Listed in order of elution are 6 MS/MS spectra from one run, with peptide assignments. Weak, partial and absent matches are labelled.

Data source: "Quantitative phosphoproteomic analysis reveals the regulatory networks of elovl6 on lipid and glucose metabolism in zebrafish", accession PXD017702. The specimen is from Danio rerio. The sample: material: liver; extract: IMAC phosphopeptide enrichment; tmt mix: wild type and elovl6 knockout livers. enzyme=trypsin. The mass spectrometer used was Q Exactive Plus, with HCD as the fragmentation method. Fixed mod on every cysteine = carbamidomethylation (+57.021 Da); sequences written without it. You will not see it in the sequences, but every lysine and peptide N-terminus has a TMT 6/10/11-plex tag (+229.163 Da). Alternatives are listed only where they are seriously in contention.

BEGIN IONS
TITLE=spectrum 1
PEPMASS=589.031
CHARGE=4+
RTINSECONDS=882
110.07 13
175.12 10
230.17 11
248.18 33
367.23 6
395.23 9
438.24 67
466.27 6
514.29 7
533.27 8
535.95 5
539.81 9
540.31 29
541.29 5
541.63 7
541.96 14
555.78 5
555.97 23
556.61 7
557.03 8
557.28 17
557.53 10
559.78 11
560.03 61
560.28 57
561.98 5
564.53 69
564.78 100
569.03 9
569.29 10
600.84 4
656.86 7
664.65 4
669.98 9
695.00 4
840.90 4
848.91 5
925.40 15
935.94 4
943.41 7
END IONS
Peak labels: nothing assigned
Best candidate: unassigned
Measured neutral mass: 2352.095 Da

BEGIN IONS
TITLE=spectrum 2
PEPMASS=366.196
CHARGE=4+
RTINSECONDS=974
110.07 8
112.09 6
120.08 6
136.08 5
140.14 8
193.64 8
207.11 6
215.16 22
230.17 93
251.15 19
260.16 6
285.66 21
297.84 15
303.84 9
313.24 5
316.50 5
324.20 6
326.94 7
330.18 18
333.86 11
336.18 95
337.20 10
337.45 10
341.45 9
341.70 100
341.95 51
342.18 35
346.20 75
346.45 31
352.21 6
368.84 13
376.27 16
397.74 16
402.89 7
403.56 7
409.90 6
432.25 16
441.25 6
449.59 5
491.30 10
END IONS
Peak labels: 376.27 = y1 +K; 491.30 = y2 +D; 324.20 = y3^2+ +R; 397.74 = y4^2+ +F; 193.64 = b1^2+ +R; 251.15 = b2^2+ +D; 432.25 = y5-98^2+; 285.66 = b3-98^2+; 341.70 = p-98^4+; 112.09 = imm. R-17; 120.08 = imm. F; 230.17 = intact tag; 341.95 = p-98^4+ 13C
Best candidate: RDS[Phospho]FRDK [0.95]
Modifications: phosphorylation on S3; Intensity explained: 46%; Organism: Danio rerio; Measured neutral mass: 1460.755 Da

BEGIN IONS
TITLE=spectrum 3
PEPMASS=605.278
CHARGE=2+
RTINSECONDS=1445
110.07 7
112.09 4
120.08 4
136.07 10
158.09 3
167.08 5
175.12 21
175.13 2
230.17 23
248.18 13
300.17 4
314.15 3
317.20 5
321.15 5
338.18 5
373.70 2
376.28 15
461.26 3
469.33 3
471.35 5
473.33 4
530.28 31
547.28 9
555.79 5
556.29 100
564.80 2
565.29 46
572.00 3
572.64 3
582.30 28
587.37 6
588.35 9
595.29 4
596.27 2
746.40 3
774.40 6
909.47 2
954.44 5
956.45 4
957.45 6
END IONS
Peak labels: 175.12 = y1 +R; 338.18 = y2 +Y; 582.30 = y4 +PF; 317.20 = b1 +S; 461.26 = b3 +SG; 158.09 = y1-17; 321.15 = y2-17; 530.28 = b4-98; 774.40 = b6-98; 556.29 = p-98^2+; 596.27 = p-18^2+; 112.09 = imm. R-17; 120.08 = imm. F; 136.07 = imm. Y; 230.17 = intact tag
Best candidate: SSGS[Phospho]PFYR [0.80] or none of these [0.20]
Measured neutral mass: 1208.541 Da

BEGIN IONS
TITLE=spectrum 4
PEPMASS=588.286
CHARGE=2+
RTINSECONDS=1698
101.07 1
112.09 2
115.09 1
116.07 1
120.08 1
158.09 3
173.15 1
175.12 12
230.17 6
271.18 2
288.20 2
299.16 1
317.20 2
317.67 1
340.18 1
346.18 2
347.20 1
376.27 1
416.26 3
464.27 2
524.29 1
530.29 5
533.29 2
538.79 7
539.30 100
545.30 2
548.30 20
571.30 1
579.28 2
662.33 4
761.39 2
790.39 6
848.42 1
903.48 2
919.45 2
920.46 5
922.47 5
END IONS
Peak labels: 175.12 = y1 +R; 288.20 = y2 +L; 416.26 = y3 +Q; 545.30 = y4 +E; 317.20 = b1 +S; 464.27 = b2 +F; 158.09 = y1-17; 271.18 = y2-17; 761.39 = y6-98; 533.29 = b3-98; 662.33 = b4-98; 790.39 = b5-98; 903.48 = b6-98; 539.30 = p-98^2+; 579.28 = p-18^2+; 101.07 = imm. Q; 112.09 = imm. R-17; 120.08 = imm. F; 230.17 = intact tag
Best candidate: SFS[Phospho]EQLR [0.95]
Modifications: phosphorylation on S3; Intensity explained: 72%; Measured neutral mass: 1174.557 Da

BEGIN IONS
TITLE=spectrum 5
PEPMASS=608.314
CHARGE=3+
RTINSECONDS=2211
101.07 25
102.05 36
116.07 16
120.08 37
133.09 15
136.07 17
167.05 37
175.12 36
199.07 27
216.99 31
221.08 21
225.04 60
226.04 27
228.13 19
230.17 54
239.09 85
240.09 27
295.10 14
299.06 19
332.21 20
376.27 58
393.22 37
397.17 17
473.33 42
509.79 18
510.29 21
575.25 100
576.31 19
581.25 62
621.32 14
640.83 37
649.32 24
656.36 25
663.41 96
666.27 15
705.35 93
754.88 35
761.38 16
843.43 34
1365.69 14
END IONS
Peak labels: nothing assigned
Best candidate: unidentified
Measured neutral mass: 1821.920 Da

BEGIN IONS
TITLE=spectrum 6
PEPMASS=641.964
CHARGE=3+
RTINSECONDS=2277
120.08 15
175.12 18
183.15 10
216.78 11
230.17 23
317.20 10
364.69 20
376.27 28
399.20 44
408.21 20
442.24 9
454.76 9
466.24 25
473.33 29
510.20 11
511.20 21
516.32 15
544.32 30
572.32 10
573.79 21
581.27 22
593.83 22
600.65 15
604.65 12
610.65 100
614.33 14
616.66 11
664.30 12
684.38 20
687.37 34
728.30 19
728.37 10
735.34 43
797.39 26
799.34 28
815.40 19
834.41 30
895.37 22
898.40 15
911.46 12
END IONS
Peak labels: 175.12 = y1 +R; 466.24 = y4 +FSG; 581.27 = y5 +D; 728.30 = y6 +M[Oxidation]; 799.34 = y7 +A; 898.40 = y8 +V; 317.20 = b1 +S; 664.30 = y6-64; 735.34 = y7-64; 834.41 = y8-64; 614.33 = b4-98; 728.37 = b5-98; 815.40 = b6-98; 895.37 = b6-18; 120.08 = imm. F; 230.17 = intact tag
Best candidate: SVS[Phospho]ENSLVAM[Oxidation]DFSGR [0.95]
Modifications: phosphorylation on S3 and oxidation on M10; Intensity explained: 37%; Organism: Danio rerio; Measured neutral mass: 1922.870 Da